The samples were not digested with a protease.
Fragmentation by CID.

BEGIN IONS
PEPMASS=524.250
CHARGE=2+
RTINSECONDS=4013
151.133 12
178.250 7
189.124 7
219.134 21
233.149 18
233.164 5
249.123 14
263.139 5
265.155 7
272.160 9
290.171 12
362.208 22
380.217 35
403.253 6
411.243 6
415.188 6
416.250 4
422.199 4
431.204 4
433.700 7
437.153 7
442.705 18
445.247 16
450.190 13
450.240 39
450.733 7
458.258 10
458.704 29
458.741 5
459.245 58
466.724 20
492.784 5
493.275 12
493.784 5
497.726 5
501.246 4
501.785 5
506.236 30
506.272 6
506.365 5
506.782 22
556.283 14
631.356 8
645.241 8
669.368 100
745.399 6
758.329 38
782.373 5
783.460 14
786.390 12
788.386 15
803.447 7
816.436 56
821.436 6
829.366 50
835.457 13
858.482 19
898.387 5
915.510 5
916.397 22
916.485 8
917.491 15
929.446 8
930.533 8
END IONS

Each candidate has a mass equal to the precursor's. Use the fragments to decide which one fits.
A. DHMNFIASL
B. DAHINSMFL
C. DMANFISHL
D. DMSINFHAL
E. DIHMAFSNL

The answer is A. b and y ion matches: 9 for A, 2 for B, 2 for C, 2 for D and 2 for E.

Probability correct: 0.99
Peak annotations: 219.134 = y2, 272.160 = y3-H2O, 290.171 = y3, 403.253 = y4, 415.188 = b7^2, 450.190 = b8-NH3^2, 458.704 = b8^2, 645.241 = b5, 758.329 = b6, 829.366 = b7, 898.387 = b8-H2O, 916.397 = b8